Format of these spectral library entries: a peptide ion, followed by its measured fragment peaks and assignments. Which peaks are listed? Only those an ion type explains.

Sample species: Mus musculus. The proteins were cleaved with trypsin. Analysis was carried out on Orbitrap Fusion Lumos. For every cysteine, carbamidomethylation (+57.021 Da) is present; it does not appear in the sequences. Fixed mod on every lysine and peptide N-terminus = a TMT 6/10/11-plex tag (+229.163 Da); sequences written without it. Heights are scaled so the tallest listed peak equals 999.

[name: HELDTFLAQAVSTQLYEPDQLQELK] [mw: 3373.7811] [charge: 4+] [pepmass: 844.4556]
ProductMz;I;Ion
120.081;625;imm(F)
136.076;378;imm(Y)
200.103;211;internal AQ
213.087;298;internal PD
230.114;265;internal TQ
230.170;562;intact tag
244.093;157;internal DQ
317.146;140;internal STQ
341.146;559;internal PDQ
362.695;193;b4^2
367.229;175;b1
376.276;999;y1
404.214;394;b5-18^2
413.219;232;b5^2
477.748;387;b6-18^2
486.753;428;b6^2
489.360;781;y2
496.272;265;b2
543.295;476;b7^2
578.814;181;b8^2
618.403;530;y3
678.361;218;b10^2
724.383;518;b4
729.437;170;y4-17
746.461;530;y4
807.419;260;b5-18
825.431;471;b5
859.543;193;y5
944.510;131;a6
954.487;178;b6-18
972.498;722;b6
1085.584;427;b7
1156.618;284;b8
1199.680;215;y8
//
Confidence in the match: 0.99

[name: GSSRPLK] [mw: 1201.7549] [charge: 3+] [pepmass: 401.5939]
ProductMz;I;Ion
230.171;999;intact tag
287.192;165;b1
309.183;175;b4^2
346.230;131;a2
374.224;327;b2
376.277;799;y1
433.262;171;a3
443.246;70;b3-18
461.257;243;b3
489.361;356;y2
586.413;581;y3
600.331;448;b4-17
//
Confidence in the match: 0.99

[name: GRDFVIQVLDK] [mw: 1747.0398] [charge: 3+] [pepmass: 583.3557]
ProductMz;I;Ion
120.081;321;imm(F)
230.171;985;intact tag
279.664;361;b3^2
353.198;152;b4^2
376.277;999;y1
402.733;167;b5^2
459.275;241;b6^2
491.304;444;y2
523.304;576;b7^2
541.294;188;b3-17
604.388;455;y3
688.363;223;b4-17
703.456;223;y4
787.431;182;b5-17
814.490;99;y5-17
831.512;99;y5
900.513;109;b6-17
917.541;120;b6
1045.599;120;b7
//
Confidence in the match: 0.99

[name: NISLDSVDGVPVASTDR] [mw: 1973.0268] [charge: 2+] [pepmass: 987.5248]
ProductMz;I;Ion
158.093;115;y1-17
169.134;238;internal VP-28
175.119;771;y1
197.129;221;internal VP
230.171;868;intact tag
268.166;226;internal PVA
273.120;79;y2-17
290.146;69;y2
316.219;293;a1
344.214;999;b1
374.168;78;y3-17
429.303;345;a2
457.298;272;b2
478.226;90;y4
526.319;65;b3-18
544.330;404;b3
549.263;112;y5
571.274;65;internal PVASTD
657.414;76;b4
728.358;190;y7-17
745.385;294;y7
772.441;516;b5
841.462;89;b6-18
859.472;192;b6
883.463;77;y9-18
901.474;980;y9
958.541;67;b7
1016.500;76;y10
1073.567;214;b8
1130.589;259;b9
1202.601;304;y12
1229.659;82;b10
1317.628;69;y13
1517.741;95;y15
//
Confidence in the match: 0.99